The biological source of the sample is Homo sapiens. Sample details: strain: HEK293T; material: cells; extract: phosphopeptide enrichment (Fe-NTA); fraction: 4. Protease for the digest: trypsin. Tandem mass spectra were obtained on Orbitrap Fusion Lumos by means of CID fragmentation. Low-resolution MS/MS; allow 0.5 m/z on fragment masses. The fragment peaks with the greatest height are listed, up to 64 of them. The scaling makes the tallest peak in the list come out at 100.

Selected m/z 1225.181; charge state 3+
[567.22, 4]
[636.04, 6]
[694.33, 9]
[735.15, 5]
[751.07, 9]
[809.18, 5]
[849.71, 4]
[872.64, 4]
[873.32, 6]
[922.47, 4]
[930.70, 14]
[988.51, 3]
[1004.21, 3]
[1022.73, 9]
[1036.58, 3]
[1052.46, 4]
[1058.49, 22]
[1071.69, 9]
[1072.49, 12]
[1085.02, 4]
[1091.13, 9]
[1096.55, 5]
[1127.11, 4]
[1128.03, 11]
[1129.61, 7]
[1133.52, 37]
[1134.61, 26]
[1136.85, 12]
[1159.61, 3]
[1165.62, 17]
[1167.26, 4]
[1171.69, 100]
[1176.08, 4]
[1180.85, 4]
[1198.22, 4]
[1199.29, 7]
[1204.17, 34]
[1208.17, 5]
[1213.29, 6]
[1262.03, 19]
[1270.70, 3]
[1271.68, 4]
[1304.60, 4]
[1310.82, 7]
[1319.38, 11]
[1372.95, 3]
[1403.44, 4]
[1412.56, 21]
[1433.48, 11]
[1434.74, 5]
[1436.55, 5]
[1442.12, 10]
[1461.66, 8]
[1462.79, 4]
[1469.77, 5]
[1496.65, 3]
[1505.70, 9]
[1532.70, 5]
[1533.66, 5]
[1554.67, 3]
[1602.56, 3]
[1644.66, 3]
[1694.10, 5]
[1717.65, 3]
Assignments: 694.33 is y6 | 922.47 is y8 | 1133.52 is y10 | 751.07 is y13 2+ | 930.70 is y16 2+ | 1071.69 is y18 2+ | 1091.13 is y27 3+ | 1304.60 is b10 | 1433.48 is b11 | 1532.70 is b12 | 1022.73 is y18-H3PO4 2+ | 1136.85 is y20-H3PO4 2+ | 1412.56 is y24-H3PO4 2+ | 735.15 is b6-H2O | 1262.03 is b20-H2O 2+ or y22-H3PO4 2+ | 1319.38 is b21 2+ or y23-H3PO4 2+ | 1134.61 is y10 isotope | 1533.66 is b12 isotope
Match: [Acetyl]-M[Oxidation]VDYSVWDHIEVS[Phospho]DDEDETHPNIDTASLFR, probability 0.95
Mods: acetylation on the N-terminus, oxidation on M1 and phosphorylation on S13; Molecular formula: C155H226N39O61PS; Explained intensity: 37%; Cleavages seen: 9 of 29; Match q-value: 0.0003; Source protein: Hsp90 co-chaperone Cdc37 (CDC37, Q16543); Protein positions: 1-30; Organism: Homo sapiens; Observed mass: 3672.521 Da; Order not shown by the fragments: M1-D3, Y4-I10, S13-D14, D15-D17, E18-H20, P21-N22, I23-D24, T25-R30